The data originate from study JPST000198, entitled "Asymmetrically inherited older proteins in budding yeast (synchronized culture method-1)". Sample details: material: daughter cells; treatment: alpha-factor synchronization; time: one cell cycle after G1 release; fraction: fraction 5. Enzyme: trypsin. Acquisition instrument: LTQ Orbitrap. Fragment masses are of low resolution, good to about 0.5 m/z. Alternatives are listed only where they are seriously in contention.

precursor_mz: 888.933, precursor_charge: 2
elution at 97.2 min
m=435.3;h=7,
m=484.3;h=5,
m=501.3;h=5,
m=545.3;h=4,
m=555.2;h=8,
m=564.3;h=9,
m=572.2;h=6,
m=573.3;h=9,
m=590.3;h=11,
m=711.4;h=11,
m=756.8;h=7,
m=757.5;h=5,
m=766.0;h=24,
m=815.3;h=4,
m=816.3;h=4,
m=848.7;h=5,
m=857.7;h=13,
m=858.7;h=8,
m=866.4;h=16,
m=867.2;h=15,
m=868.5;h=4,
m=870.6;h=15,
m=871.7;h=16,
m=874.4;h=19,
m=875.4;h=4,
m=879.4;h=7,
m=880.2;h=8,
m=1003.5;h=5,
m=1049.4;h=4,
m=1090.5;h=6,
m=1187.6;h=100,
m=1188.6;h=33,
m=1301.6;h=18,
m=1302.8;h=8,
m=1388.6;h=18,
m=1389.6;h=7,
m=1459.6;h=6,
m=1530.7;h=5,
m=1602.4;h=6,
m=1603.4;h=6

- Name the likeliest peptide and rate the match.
  FVAASNPSEYFEFIR
Estimated probability: 99%

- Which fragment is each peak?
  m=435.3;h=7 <y_3>,
m=484.3;h=5 <?>,
m=501.3;h=5 <?>,
m=545.3;h=4 <?>,
m=555.2;h=8 <?>,
m=564.3;h=9 <y_4>,
m=572.2;h=6 <b_6-H2O>,
m=573.3;h=9 <b_6-NH3>,
m=590.3;h=11 <b_6>,
m=711.4;h=11 <y_5>,
m=756.8;h=7 <?>,
m=757.5;h=5 <?>,
m=766.0;h=24 <y_13++>,
m=815.3;h=4 <y_14++>,
m=816.3;h=4 <?>,
m=848.7;h=5 <?>,
m=857.7;h=13 <?>,
m=858.7;h=8 <?>,
m=866.4;h=16 <?>,
m=867.2;h=15 <?>,
m=868.5;h=4 <?>,
m=870.6;h=15 <?>,
m=871.7;h=16 <?>,
m=874.4;h=19 <y_6>,
m=875.4;h=4 <?>,
m=879.4;h=7 <?>,
m=880.2;h=8 <?>,
m=1003.5;h=5 <y_7>,
m=1049.4;h=4 <b_10-NH3>,
m=1090.5;h=6 <y_8>,
m=1187.6;h=100 <y_9>,
m=1188.6;h=33 <y_9 isotope>,
m=1301.6;h=18 <y_10>,
m=1302.8;h=8 <y_10 isotope>,
m=1388.6;h=18 <y_11>,
m=1389.6;h=7 <y_11 isotope>,
m=1459.6;h=6 <y_12>,
m=1530.7;h=5 <y_13>,
m=1602.4;h=6 <?>,
m=1603.4;h=6 <?>

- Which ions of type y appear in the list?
  y3, y4, y5, y6, y7, y8, y9, y10, y11, y12, y13 and y14.

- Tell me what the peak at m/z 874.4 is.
  m/z 874.4: y_6, the last 6 residues (YFEFIR), charge 1+.

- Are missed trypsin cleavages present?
  No.

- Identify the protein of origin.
  Inhibitory regulator protein IRA2 (IRA2, P19158), residues 248 to 262.